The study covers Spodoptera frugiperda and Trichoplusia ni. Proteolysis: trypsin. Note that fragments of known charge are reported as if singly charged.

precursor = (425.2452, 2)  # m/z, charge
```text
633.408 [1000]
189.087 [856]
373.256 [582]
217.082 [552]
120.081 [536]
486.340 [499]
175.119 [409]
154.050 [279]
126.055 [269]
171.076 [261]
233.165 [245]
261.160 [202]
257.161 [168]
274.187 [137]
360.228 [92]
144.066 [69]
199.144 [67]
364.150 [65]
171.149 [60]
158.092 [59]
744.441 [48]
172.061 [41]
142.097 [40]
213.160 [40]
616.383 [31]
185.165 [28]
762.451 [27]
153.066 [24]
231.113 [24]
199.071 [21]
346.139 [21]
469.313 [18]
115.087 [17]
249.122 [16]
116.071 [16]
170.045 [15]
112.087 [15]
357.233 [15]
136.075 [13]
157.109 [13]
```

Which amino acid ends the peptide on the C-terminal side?
R (arginine).

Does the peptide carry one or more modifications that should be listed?
No, nothing to report.

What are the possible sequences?
1. SEFIVVR, 0.99

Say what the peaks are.
- 175.119: y1
- 274.187: y2
- 373.256: y3
- 486.340: y4
- 633.408: y5
- 762.451: y6
- 217.082: b2
- 364.150: b3
- 157.109: y1-18
- 158.092: y1-17
- 257.161: y2-17
- 469.313: y4-17
- 616.383: y5-17
- 744.441: y6-18
- 199.071: b2-18
- 346.139: b3-18
- 189.087: a2
- 171.149: VV-28 internal
- 185.165: IV-28 internal
- 199.144: VV internal
- 213.160: IV internal
- 233.165: FI-28 internal
- 261.160: FI internal
- 360.228: FIV internal
- 112.087: Imm-R-17
- 120.081: Imm-F

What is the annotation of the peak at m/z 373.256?
m/z 373.256 corresponds to y3, i.e. the last 3 residues (VVR), charge 1+.

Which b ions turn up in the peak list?
b2 and b3.

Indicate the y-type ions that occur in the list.
y1, y2, y3, y4, y5 and y6.

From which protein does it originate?
Sorting nexin-6 isoform X1 (LOC118280197, A0A9R0F2C1, Spodoptera frugiperda), residues 87 to 93; the same sequence is also encoded elsewhere (other genes: 2).